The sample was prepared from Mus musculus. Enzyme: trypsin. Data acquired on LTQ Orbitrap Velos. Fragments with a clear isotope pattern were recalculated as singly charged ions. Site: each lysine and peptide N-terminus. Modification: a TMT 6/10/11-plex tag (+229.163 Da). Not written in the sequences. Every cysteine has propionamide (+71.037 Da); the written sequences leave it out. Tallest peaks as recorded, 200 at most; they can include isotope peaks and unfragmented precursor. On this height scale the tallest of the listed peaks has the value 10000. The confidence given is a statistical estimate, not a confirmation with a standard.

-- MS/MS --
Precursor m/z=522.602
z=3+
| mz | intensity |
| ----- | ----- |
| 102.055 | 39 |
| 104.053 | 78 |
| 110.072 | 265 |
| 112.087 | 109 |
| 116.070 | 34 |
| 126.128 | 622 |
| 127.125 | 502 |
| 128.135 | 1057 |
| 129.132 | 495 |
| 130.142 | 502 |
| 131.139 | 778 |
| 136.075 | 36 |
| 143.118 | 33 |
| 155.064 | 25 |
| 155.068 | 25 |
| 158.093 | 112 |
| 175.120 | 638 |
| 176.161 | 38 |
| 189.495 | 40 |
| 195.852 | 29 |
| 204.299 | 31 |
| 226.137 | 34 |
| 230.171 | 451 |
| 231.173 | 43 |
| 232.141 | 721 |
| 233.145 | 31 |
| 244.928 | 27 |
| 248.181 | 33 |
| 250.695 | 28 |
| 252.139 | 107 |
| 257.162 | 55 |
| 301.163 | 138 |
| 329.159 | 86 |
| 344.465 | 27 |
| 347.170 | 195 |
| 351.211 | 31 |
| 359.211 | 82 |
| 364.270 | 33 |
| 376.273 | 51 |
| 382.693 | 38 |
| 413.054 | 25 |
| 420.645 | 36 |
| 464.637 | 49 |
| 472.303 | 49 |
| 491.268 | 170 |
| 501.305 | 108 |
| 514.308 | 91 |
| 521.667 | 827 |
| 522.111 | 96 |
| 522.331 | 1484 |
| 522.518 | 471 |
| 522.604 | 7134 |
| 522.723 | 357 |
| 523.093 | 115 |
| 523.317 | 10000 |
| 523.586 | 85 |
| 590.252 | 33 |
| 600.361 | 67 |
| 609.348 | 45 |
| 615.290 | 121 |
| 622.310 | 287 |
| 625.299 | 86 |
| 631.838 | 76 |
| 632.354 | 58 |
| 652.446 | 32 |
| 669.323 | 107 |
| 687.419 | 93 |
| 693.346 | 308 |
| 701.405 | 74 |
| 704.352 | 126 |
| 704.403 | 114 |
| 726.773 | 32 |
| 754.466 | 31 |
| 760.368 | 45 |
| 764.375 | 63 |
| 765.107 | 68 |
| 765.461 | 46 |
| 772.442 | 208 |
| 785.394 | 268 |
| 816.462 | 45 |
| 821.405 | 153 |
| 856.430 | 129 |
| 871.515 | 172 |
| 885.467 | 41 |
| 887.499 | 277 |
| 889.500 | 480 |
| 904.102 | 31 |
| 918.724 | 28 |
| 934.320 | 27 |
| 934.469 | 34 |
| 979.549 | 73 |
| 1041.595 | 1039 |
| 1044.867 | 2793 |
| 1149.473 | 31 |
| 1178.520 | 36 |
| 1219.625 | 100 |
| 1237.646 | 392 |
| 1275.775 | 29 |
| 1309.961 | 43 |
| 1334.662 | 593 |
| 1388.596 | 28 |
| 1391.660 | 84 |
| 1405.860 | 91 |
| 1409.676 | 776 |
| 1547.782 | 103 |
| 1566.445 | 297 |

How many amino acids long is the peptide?
13 residues.

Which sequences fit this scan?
{"SSSMAAGLERN[Deamidated]GR": "firm"}

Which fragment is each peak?
imm. E at 102.06, imm. M at 104.05, imm. R-NH3 at 112.09, reporter at 126.13, reporter at 127.13, reporter at 128.14, reporter at 129.13, reporter at 130.14, reporter at 131.14, y1-NH3 at 158.09, y1 at 175.12, cleaved tag at 230.17, cleaved tag M+1 at 231.17, y2 at 232.14, y2 M+1 at 233.15, y4²⁺ at 252.14, y3-H2O at 329.16, y3 at 347.17, b3 at 491.27, p³⁺ at 522.60, y5-NH3 at 615.29, b4 at 622.31, y12²⁺ at 625.30, b5 at 693.35, y7-NH3 at 785.39, b7 at 821.41, y8-NH3 at 856.43, b10 at 1219.63, b11 at 1334.66